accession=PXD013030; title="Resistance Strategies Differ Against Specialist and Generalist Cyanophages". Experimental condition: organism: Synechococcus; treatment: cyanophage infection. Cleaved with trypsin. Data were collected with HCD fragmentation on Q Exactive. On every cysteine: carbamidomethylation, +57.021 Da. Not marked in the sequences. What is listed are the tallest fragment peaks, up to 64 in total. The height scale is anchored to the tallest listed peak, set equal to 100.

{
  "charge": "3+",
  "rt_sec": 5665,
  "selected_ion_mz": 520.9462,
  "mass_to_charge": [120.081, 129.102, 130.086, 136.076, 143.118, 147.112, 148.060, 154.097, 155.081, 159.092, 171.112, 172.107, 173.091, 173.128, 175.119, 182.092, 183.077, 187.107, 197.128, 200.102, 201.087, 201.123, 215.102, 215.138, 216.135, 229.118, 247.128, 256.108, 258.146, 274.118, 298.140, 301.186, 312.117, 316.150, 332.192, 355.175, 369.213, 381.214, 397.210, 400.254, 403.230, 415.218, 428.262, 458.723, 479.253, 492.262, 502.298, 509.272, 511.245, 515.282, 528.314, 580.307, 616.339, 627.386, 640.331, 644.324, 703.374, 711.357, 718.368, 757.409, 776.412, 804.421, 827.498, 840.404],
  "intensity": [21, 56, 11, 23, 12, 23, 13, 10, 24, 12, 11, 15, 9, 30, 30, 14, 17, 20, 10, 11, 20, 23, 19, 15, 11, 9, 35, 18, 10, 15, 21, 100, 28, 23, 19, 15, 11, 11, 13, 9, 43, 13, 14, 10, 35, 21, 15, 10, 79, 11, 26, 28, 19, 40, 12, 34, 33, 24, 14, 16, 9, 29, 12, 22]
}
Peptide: SKLDAELTSNVAGQK
Estimated confidence: 0.99
Not ruled out: none
Modifications: none | Molecular formula: C65H113N19O25 | Theoretical neutral mass: 1559.8155 Da | Precursor error: +0.8 ppm | Bonds covered: 10 of 14 | Neutral mass: 1559.817 Da | Residues whose order the peaks leave open: S1-K2, L3-A5, G13-Q14
What each peak is:
mz,ion
147.112,y1
332.192,y3
403.230,y4
502.298,y5
616.339,y6
703.374,y7
804.421,y8
216.135,b2
515.282,b5
258.146,b5²⁺
644.324,b6
757.409,b7
129.102,y1-H2O
130.086,y1-NH3
415.218,int AELT